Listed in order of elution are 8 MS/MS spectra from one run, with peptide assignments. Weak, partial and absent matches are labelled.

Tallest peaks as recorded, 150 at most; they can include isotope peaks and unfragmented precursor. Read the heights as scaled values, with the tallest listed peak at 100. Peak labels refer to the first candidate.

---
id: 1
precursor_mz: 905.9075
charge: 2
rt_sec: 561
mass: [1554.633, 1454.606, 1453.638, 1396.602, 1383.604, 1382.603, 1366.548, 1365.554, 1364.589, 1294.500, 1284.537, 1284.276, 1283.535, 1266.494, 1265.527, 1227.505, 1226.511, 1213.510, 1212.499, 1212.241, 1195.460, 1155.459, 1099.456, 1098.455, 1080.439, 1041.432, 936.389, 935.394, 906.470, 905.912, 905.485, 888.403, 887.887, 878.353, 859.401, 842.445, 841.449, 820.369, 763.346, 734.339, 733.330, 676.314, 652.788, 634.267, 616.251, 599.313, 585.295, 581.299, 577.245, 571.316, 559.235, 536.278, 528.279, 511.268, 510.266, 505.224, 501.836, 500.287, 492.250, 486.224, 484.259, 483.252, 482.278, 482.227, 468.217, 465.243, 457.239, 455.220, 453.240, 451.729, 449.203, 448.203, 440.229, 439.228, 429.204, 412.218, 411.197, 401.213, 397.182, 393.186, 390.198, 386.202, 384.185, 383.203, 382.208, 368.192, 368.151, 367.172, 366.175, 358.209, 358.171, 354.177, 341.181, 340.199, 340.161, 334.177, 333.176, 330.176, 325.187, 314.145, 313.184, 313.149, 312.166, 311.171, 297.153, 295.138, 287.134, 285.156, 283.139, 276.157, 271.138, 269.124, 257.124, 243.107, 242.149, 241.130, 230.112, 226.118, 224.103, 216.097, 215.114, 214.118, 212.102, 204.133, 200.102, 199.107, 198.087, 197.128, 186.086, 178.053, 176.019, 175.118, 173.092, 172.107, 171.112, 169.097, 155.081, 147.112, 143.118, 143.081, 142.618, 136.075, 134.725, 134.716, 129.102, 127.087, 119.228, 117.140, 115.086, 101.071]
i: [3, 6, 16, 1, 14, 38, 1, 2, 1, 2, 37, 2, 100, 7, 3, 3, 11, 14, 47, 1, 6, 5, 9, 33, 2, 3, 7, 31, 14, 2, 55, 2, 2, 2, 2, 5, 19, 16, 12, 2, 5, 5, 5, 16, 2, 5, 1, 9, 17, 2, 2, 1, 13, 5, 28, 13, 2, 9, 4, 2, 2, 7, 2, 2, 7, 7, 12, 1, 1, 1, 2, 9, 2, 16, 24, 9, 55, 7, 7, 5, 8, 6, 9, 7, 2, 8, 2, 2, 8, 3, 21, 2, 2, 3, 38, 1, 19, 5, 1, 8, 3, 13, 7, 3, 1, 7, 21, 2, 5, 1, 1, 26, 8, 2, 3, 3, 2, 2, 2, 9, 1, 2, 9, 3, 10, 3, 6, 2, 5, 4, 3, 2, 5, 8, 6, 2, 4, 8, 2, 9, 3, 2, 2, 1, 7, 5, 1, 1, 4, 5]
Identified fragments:
y1	147.112
y2	333.176
y3	390.198
y4	505.224
y5	634.267
y6	733.330
y7	820.369
y8	935.394
y9	1098.455
y10	1212.499
y11	1283.535
y12	1382.603
y13	1453.638
b2	143.081
b3	200.102
b4	257.124
b5	358.171
b6	429.204
b7	528.279
b8	599.313
y1-H2O	129.102
y5-H2O	616.251
y9-H2O	1080.439
y11-H2O	1265.527
y12-H2O	1364.589
b5-H2O	340.161
b6-H2O	411.197
b7-H2O	510.266
b8-H2O	581.299
a2	115.086
a3	172.107
a5	330.176
a6	401.213
a8	571.316
parent++	905.912
internal AV-CO	143.118
internal TA-H2O	155.081
internal AV	171.112
internal TA	173.092
internal AN	186.086
internal GGT-H2O	198.087
internal GTA-H2O	212.102
internal GGT	216.097
internal GTA	230.112
internal AVA	242.149
internal VAN	285.156
internal AGGT	287.134
imm. Y	136.075
y2 isotope	334.177
b7-H2O isotope	511.268
y6 isotope	734.339
y8 isotope	936.389
y9 isotope	1099.456
y10 isotope	1213.510
y11 isotope	1284.537
y12 isotope	1383.604
Proposed peptides:
1) AAGGTAVANYDSVEDGE(+57.02)K	30%
2) AAGGTAVANYD(+57.02)SVEDGEK	25%
3) AAGGTAVANYDSVED(+57.02)GEK	10%
These differ only in where the modification sits.

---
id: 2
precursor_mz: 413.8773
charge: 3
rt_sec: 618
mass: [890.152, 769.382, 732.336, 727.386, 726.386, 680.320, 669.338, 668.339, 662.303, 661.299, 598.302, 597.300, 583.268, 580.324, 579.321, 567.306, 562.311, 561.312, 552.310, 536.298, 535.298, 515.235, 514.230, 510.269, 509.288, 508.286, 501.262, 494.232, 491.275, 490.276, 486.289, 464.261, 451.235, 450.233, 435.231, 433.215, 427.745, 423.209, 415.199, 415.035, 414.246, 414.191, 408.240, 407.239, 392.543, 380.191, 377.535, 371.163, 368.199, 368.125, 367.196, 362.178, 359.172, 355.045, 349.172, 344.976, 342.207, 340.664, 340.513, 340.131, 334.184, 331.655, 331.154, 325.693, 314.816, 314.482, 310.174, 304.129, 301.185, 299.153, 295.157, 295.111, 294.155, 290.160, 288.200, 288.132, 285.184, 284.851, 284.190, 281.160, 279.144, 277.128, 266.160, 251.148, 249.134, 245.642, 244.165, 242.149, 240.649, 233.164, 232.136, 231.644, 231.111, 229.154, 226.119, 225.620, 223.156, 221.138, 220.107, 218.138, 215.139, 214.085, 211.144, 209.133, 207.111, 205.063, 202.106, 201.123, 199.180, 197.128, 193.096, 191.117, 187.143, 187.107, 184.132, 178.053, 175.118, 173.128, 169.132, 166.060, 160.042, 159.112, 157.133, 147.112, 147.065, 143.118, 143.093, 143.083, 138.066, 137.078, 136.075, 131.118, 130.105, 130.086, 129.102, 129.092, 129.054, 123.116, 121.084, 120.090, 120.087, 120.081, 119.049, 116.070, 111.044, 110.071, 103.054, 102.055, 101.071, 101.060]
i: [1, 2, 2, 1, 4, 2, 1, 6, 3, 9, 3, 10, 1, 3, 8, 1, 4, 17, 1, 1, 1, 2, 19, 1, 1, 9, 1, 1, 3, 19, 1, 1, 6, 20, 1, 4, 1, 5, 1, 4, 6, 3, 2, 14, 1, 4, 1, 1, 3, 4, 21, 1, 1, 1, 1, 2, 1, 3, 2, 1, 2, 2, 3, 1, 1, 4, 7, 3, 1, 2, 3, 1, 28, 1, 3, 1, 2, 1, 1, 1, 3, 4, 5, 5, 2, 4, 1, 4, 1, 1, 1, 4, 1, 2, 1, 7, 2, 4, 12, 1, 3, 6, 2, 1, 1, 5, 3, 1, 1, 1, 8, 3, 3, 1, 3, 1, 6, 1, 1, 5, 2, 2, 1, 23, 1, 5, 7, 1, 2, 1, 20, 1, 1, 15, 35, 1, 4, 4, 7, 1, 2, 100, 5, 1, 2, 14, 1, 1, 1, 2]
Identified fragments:
y1	147.112
y2	310.174
y3	367.196
y4	514.230
y5	661.299
y5++	331.154
y6	732.336
b2	294.155
b3	407.239
b4	508.286
b5	579.321
b6	726.386
y1-NH3	130.086
y4-CH4SO	450.233
y5-CH4SO	597.300
y5-CH4SO++	299.153
y6-CH4SO	668.339
y7-CH4SO	769.382
b4-H2O	490.276
b4-H2O++	245.642
b5-H2O	561.312
b5-H2O++	281.160
a1	129.102
a2	266.160
parent-CH4SO+++	392.543
internal LT-CO	187.143
internal LT-H2O	197.128
internal M(+15.99)G	205.063
internal LT	215.139
internal HL-CO	223.156
internal HL	251.148
internal FM(+15.99)	295.111
internal M(+15.99)GY	368.125
imm. H	110.071
imm. F	120.081
imm. Y	136.075
imm. F isotope	121.084
a1 isotope	130.105
imm. Y isotope	137.078
b2 isotope	295.157
y5++ isotope	331.655
y3 isotope	368.199
b3 isotope	408.240
y4-CH4SO isotope	451.235
b4-H2O isotope	491.275
b4 isotope	509.288
y4 isotope	515.235
b5-H2O isotope	562.311
b5 isotope	580.324
y5-CH4SO isotope	598.302
y5 isotope	662.303
y6-CH4SO isotope	669.338
b6 isotope	727.386
Proposed peptides:
1) (+57.02)-VHLTAFM(+15.99)GYK	55%
2) VH(+57.02)LTAFM(+15.99)GYK	15%
These differ only in where the modification sits.

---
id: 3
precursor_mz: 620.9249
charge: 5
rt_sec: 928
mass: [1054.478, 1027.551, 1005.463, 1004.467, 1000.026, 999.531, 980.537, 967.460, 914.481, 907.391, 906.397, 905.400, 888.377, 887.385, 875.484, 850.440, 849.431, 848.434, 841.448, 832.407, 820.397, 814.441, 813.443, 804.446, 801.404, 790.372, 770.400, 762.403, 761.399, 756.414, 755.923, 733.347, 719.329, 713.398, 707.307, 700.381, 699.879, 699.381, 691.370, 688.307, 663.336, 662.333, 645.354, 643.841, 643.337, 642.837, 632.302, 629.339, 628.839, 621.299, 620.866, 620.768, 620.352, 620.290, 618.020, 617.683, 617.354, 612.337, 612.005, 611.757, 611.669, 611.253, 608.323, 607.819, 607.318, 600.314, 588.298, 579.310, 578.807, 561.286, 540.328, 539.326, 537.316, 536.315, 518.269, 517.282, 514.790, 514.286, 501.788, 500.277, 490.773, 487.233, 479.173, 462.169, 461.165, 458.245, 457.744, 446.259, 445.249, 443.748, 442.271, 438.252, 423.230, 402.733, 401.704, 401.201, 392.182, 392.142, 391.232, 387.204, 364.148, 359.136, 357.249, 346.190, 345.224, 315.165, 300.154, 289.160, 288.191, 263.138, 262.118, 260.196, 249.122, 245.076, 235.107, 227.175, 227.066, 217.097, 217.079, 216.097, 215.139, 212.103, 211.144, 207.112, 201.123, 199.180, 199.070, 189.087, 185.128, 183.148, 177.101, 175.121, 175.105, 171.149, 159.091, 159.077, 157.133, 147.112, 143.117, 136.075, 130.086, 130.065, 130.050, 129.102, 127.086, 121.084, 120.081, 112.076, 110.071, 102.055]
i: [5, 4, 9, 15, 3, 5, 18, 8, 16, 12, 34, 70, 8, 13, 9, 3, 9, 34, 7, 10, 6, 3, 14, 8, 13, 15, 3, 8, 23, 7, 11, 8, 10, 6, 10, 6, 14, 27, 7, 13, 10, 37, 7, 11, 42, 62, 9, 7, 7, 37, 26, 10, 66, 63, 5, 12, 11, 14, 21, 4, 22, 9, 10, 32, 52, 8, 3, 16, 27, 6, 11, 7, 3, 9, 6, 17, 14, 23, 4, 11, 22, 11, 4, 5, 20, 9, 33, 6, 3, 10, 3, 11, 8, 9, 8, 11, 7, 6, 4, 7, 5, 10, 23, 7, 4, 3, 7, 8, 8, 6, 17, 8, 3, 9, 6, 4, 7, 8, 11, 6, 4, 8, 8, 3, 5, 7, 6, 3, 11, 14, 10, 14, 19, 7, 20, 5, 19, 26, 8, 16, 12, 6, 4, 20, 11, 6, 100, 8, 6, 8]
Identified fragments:
y1	147.112
y2	260.196
y3	357.249
y4	517.282
y5	632.302
y6	733.347
y7	790.372
y8	905.400
y9	1004.467
b2	185.128
b6	688.307
b7	801.404
b7++	401.201
b8	914.481
b8++	457.744
b9	1027.551
b9++	514.286
b10++	578.807
b11++	607.318
b12++	642.837
b13++	699.381
b14++	755.923
b17+++	617.354
y1-H2O	129.102
y1-NH3	130.086
y8-H2O	887.385
y8-NH3	888.377
a2	157.133
internal LEG	300.154
internal PNM(+15.99)	359.136
internal KPNM(+15.99)	487.233
imm. E	102.055
imm. H	110.071
b7++ isotope	401.704
b8++ isotope	458.245
b9++ isotope	514.790
b10++ isotope	579.310
b11++ isotope	607.819
b11++ 2nd isotope	608.323
b17+++ isotope	617.683
b17+++ 2nd isotope	618.020
b12++ isotope	643.337
b12++ 2nd isotope	643.841
b13++ isotope	699.879
b13++ 2nd isotope	700.381
y8 isotope	906.397
y9 isotope	1005.463
Proposed peptides:
1) ALNDHHILLEGALLKPNM(+15.99)VVN(+0.98)GTDC(+57.02)PIK isolated at M+1	90%

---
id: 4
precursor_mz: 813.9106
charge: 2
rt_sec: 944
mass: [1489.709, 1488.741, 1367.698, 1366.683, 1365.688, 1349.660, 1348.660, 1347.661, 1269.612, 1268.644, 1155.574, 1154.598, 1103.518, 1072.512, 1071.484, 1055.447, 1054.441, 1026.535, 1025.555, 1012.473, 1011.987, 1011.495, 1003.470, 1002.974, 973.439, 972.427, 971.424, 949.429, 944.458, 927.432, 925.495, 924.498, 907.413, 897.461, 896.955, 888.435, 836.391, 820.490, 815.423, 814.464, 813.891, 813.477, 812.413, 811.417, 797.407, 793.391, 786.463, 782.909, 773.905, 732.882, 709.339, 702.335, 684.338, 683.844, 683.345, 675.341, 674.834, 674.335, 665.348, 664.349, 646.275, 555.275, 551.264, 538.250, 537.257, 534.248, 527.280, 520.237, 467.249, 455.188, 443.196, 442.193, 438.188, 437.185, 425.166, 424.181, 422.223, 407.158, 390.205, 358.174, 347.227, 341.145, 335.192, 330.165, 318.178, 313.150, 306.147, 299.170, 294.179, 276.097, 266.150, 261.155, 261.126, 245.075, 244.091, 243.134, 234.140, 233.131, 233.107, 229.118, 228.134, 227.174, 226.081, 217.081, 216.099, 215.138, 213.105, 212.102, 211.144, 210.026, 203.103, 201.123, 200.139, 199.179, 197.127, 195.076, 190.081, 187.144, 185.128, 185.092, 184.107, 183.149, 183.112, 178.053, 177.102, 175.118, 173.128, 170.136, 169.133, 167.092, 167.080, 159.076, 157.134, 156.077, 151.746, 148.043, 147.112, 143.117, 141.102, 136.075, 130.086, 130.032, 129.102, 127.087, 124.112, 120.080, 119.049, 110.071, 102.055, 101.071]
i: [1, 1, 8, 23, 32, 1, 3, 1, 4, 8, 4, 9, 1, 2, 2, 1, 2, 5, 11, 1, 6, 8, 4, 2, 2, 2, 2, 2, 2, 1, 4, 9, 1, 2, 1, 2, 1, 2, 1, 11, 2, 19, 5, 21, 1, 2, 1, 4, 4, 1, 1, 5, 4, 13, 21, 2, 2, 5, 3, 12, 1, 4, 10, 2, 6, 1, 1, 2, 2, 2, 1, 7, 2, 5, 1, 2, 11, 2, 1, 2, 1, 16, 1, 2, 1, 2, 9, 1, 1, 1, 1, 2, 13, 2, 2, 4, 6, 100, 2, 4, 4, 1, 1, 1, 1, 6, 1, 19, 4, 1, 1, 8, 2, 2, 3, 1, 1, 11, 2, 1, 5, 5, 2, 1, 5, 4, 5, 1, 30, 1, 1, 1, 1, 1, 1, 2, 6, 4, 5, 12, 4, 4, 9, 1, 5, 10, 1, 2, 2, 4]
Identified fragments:
y1	147.112
y2	234.140
y3	335.192
y4	422.223
y5	551.264
y6	664.349
y7	811.417
y8	924.498
y9	1025.555
y10	1154.598
y11	1268.644
y12	1365.688
y12++	683.345
b2	261.126
b3	358.174
y1-H2O	129.102
y1-NH3	130.086
y12-H2O	1347.661
y12-NH3	1348.660
y12-H2O++	674.335
b2-CH4SO	197.127
b3-CH4SO	294.179
b4-NH3	455.188
b8-H2O	944.458
a2	233.131
internal LP-CO	183.149
internal PN-CO	184.107
internal TL-CO	187.144
internal LP	211.144
internal PN	212.102
internal TL	215.138
internal NE-CO	216.099
internal ES	217.081
internal NE-H2O	226.081
internal LE	243.134
internal NE	244.091
internal LES	330.165
internal PNE	341.145
internal PNET	442.193
internal PNETL	555.275
imm. E	102.055
imm. F	120.080
internal PN isotope	213.105
internal PNET isotope	443.196
y6 isotope	665.348
y12-H2O++ isotope	674.834
y12-H2O++ 2nd isotope	675.341
y12++ isotope	683.844
y8 isotope	925.495
y12-NH3 isotope	1349.660
y12 isotope	1366.683
y12 2nd isotope	1367.698
Proposed peptides:
1) M(+15.99)LPNETLFLESTSK isolated at M+1	99%

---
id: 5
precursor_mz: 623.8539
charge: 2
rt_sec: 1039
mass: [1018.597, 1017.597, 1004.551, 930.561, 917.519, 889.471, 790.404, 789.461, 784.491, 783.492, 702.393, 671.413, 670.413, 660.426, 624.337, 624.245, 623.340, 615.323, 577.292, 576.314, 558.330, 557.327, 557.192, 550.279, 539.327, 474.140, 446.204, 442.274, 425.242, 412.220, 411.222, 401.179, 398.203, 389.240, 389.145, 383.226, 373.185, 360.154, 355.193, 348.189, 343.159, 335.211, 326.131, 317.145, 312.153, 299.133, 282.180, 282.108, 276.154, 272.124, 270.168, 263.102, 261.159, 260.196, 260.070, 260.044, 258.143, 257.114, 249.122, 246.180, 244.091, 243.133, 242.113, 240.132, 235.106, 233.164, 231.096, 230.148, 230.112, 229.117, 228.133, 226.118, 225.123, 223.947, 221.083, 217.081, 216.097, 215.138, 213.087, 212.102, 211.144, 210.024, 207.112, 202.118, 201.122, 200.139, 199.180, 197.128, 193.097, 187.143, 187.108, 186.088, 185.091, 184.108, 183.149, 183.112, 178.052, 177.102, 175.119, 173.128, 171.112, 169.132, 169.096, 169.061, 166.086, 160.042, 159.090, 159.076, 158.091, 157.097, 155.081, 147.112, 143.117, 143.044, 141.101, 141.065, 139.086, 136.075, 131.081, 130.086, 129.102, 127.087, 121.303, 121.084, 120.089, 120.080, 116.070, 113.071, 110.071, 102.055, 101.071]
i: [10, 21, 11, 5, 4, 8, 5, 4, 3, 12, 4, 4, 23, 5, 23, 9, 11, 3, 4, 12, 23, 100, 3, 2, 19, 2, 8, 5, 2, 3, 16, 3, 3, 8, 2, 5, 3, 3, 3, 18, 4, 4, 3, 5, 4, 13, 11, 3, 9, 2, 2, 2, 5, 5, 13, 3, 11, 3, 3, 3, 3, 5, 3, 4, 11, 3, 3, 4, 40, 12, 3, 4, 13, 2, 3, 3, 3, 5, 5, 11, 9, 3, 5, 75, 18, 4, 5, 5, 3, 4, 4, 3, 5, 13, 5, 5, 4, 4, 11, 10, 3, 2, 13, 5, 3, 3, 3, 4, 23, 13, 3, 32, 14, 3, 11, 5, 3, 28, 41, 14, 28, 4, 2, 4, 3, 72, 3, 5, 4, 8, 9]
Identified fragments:
y1	147.112
y2	276.154
y3	389.240
y5	557.327
y6	670.413
y7	783.492
y8	930.561
y9	1017.597
b1	159.076
b2	230.112
b3	317.145
b5	577.292
y1-H2O	129.102
y1-NH3	130.086
y2-H2O	258.143
b2-H2O	212.102
b3-H2O	299.133
b4-H2O	446.204
a1	131.081
a2	202.118
internal PA-CO	141.101
internal PA	169.096
internal IP-CO	183.149
internal SF-CO	207.112
internal IP	211.144
internal LE-CO	215.138
internal LE-H2O	225.123
internal FL-CO	233.164
internal SF	235.106
internal LE	243.133
internal FL	261.159
internal IPA	282.180
internal SFL	348.189
internal PALE	411.222
imm. E	102.055
imm. F	120.080
imm. F isotope	121.084
y5 isotope	558.330
y6 isotope	671.413
y7 isotope	784.491
y9 isotope	1018.597
Proposed peptides:
1) (+57.02)-TASFLIPALEK	85%

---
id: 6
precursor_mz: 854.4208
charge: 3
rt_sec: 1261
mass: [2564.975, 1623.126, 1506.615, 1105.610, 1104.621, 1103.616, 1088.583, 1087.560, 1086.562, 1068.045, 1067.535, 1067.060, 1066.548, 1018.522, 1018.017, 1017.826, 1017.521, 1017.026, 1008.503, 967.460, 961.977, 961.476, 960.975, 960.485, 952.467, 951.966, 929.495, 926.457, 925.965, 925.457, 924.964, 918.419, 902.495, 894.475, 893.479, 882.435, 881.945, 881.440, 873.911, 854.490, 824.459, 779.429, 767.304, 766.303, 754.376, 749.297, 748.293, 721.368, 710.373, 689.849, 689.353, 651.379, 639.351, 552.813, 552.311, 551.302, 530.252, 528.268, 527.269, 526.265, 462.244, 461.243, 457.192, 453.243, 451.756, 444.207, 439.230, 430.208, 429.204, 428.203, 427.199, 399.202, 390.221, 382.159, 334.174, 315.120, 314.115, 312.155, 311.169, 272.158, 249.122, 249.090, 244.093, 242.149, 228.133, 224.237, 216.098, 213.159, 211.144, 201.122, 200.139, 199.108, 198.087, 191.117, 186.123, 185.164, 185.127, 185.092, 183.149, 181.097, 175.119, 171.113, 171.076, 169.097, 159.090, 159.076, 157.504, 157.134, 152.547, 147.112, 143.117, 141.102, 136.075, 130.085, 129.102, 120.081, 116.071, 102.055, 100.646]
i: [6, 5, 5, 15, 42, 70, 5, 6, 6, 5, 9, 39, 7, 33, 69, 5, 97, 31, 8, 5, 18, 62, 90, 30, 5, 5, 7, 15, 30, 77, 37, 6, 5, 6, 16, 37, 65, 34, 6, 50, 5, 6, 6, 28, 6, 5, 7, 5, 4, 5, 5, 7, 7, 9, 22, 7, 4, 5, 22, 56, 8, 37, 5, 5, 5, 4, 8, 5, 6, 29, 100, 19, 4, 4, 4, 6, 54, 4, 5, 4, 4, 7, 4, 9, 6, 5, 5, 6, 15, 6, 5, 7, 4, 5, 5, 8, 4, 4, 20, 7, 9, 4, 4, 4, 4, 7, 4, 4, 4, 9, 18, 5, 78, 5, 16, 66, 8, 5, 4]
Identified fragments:
y1	175.119
y3	439.230
y4	552.311
y5	651.379
y6	779.429
y6++	390.221
y7	893.479
y9	1103.616
b2	249.090
b7	766.303
b2-CH4SO	185.092
b7-H2O	748.293
internal PGFP	399.202
internal PLNQ	453.243
imm. E	102.055
imm. F	120.081
imm. Y	136.075
b7-H2O isotope	749.297
b7 isotope	767.304
y7 isotope	894.475
y9 isotope	1104.621
Proposed peptides:
1) TM(+15.99)ESPGFPTLESYPLNQVITYR isolated at M+2	90%

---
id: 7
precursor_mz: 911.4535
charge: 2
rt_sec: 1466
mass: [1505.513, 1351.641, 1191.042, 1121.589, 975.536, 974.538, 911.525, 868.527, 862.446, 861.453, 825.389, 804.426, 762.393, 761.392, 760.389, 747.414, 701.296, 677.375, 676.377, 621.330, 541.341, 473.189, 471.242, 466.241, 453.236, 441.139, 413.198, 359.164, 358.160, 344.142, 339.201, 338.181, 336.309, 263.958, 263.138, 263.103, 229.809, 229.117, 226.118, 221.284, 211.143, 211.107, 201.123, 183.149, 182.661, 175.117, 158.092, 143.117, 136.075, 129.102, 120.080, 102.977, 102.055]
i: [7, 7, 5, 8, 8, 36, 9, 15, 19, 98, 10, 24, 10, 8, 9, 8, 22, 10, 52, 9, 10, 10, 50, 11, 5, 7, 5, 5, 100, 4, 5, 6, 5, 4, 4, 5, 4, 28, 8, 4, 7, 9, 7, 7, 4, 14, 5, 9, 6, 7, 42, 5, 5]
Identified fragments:
y1	175.117
y2	338.181
y3	466.241
y5	676.377
y6	747.414
y7	804.426
y8	861.453
y9	974.538
y10	1121.589
y12	1351.641
b2	229.117
b3	358.160
b4	471.242
b6	701.296
y1-NH3	158.092
b2-H2O	211.107
b4-H2O	453.236
a1	102.055
a2	201.123
internal PI-CO	183.149
internal PI	211.143
internal GAP	226.118
internal DF	263.103
internal PIQ	339.201
internal LDD	344.142
internal ELDD	473.189
imm. F	120.080
imm. Y	136.075
b3 isotope	359.164
y5 isotope	677.375
y9 isotope	975.536
Proposed peptides:
1) (+27.99)-TVELDDFLGGAPIQYR	90%

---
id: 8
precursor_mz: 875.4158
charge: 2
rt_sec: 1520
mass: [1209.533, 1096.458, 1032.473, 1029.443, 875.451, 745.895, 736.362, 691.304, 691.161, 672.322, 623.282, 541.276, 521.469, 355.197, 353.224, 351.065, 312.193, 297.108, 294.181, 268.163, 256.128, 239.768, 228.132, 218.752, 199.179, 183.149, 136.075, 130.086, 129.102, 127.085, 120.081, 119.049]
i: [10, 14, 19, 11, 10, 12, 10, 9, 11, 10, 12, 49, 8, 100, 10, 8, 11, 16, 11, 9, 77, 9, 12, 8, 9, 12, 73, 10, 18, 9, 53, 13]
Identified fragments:
y5	623.282
y6	736.362
b2	256.128
b3	355.197
b4	541.276
y1-H2O	129.102
y1-NH3	130.086
y9-CH4SO	1032.473
a2	228.132
Proposed peptides:
1) (+27.99)-NIVWIAEC(+57.02)ISQNM(+15.99)K	40%

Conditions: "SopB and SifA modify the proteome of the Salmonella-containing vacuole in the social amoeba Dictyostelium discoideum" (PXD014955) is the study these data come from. Species listed for the study: Dictyostelium discoideum and Salmonella enterica subsp. enterica serovar Typhimurium str. 14028S. Vacuole-enriched fractions run on NuPAGE 4-12% gel, each lane cut into 10 slices, reduced, alkylated, in-gel trypsin digestion, C18 desalting; nano-LC (EASY-nLC 1000, 15 cm C18, 30 min gradient) on Q Exactive Plus, DDA top-10 HCD. Sample details: fraction: gel slice 6. Protein digestion was performed with trypsin. Fragmented using HCD.